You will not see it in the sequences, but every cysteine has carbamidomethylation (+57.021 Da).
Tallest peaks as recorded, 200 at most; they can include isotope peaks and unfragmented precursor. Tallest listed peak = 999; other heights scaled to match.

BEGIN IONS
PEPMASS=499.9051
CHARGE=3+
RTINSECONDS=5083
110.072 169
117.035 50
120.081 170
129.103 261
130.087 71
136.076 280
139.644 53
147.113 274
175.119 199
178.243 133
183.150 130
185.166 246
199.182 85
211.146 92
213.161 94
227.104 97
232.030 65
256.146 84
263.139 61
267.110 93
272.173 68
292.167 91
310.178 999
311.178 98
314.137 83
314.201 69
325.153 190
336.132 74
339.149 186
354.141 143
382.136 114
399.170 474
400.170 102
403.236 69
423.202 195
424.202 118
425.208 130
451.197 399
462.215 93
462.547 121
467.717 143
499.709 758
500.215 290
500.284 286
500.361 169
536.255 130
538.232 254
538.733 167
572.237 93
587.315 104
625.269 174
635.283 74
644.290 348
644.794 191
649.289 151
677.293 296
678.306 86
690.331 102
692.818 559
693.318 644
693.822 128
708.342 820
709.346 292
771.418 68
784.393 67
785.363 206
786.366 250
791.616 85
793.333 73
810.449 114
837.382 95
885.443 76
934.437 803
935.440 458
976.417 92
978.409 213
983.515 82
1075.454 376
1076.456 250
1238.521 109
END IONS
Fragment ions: 147.113: y1, 310.178: y2, 425.208: y3, 708.342: y5, 837.382: y6, 934.437: y7, 467.717: y7++, 536.255: y8++, 644.290: y10++, 692.818: y11++, 462.215: y11+++, 211.146: b2, 129.103: y1-H2O, 130.087: y1-NH3, 292.167: y2-H2O, 690.331: y5-H2O, 635.283: y10-H2O++, 183.150: a2, 227.104: int PE, 267.110: int EH, 314.137: int PSE, 336.132: int SEH-H2O, 354.141: int SEH, 399.170: int PWD, 451.197: int PSEH, 625.269: int PEPWD, 677.293: int PSEHPE, 110.072: immonium H, 136.076: immonium Y, 400.170: int PWD iso1, 462.547: y11+++ iso1, 644.794: y10++ iso1, 693.318: y11++ iso1, 693.822: y11++ iso2, 709.346: y5 iso1, 935.440: y7 iso1
Match: LPSEHPEPWDYK (0.99)
Formula: C70H96N16O21 | Calculated mass: 1496.6936 Da | Share of listed intensity explained: 58% | Backbone bonds with an ion: 9 of 11 | Protein match: NADH dehydrogenase [ubiquinone] 1 alpha subcomplex subunit 10, mitochondrial (nuo-4, Q21233) | Position in protein: 39-50 | Neutral mass: 1496.693 Da

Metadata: The sample analysed here came from Caenorhabditis elegans. Recorded for this sample: material: whole body; genotype: wild type; treatment: Pseudomonas lurida MYb11; time: 12 h post L4 (young adult); medium: peptone-free medium plates. Proteins were subjected to digestion with trypsin. Note that the data were acquired on Orbitrap Fusion Lumos with HCD fragmentation.